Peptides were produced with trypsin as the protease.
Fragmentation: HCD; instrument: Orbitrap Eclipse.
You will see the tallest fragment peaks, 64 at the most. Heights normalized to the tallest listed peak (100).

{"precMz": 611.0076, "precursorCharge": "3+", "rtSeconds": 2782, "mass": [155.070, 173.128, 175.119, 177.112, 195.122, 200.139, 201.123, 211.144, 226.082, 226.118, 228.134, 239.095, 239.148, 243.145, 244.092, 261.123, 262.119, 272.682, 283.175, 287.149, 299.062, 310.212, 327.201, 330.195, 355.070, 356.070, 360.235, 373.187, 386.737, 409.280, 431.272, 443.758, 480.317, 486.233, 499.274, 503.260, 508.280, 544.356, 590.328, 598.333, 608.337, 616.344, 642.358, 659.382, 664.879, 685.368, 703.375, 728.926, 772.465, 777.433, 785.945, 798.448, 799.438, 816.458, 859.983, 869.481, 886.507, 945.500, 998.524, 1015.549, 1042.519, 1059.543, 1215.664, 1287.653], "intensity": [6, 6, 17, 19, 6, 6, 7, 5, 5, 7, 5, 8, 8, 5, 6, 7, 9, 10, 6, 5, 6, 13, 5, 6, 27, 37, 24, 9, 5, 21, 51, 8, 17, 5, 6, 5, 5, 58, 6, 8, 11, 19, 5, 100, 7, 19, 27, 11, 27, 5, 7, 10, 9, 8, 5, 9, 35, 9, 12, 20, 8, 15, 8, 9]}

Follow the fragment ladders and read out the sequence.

The precursor, m/z 611.0076 with charge state 3+, has neutral mass 1830.001 Da.

y series from the C-terminal end, starting value H2O + H+ (19.018):
y1 175.119: +156.101 = R
y3 360.235: +185.116 = a gap consistent with G + K
y4 431.272: +71.037 = A
y5 544.356: +113.084 = L/I
y6 659.382: +115.026 = D
y7 772.465: +113.083 = L/I
y8 886.507: +114.042 = N
y9 1015.549: +129.042 = E
y11 1215.664: +200.115 = a gap consistent with L/I + S, or T + V
Intact peptide (MH+) less the final y ion: 615.34 = a stretch that the mass alone does not identify

In the b series, reading runs from the N-terminus and begins at a proton (1.007):
b2 261.123: +260.116 = a gap consistent with L/I + M(+15.99), or P + Y
b4 503.260: +242.137 = a gap consistent with E + L/I, or K + N
b5 616.344: +113.084 = L/I
b6 703.375: +87.031 = S
b7 816.458: +113.083 = L/I
b8 945.500: +129.042 = E
b9 1059.543: +114.043 = N
b11 1287.653: +228.110 = a gap consistent with D + L/I, or E + V, or M + P

Combined: {260.116}{242.137}LSLENLDLA{185.116}R. These steps give only the mass of each gap. L is written for L/I.

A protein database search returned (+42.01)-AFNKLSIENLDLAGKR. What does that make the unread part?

(+42.01)-AF accounts for the 260.116 gap (calc. 260.116).
NK accounts for the 242.137 gap (calc. 242.138).
GK accounts for the 185.116 gap (calc. 185.116).
Calculated mass 1830.000 Da; observed 1830.001 Da.

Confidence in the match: 99%
Peak identities: 173.128 int LS-CO | 175.119 y1 | 200.139 int NL-CO | 201.123 int LS | 226.082 int EN-H2O | 228.134 int NL | 243.145 int NK | 244.092 int EN | 261.123 b2 | 262.119 int FN | 272.682 y5(2+) | 330.195 y6(2+) | 360.235 y3 | 386.737 y7(2+) | 431.272 y4 | 443.758 y8(2+) | 486.233 b4-NH3 | 499.274 y9-H2O(2+) | 503.260 b4 | 508.280 y9(2+) | 544.356 y5 | 598.333 b5-H2O | 608.337 y11(2+) | 616.344 b5 | 642.358 y6-NH3 | 659.382 y6 | 664.879 y12(2+) | 685.368 b6-H2O | 703.375 b6 | 728.926 y13(2+) | 772.465 y7 | 777.433 y14-NH3(2+) | 785.945 y14(2+) | 798.448 b7-H2O | 799.438 b7-NH3 | 816.458 b7 | 869.481 y8-NH3 | 886.507 y8 | 945.500 b8 | 998.524 y9-NH3 | 1015.549 y9 | 1042.519 b9-NH3 | 1059.543 b9 | 1215.664 y11 | 1287.653 b11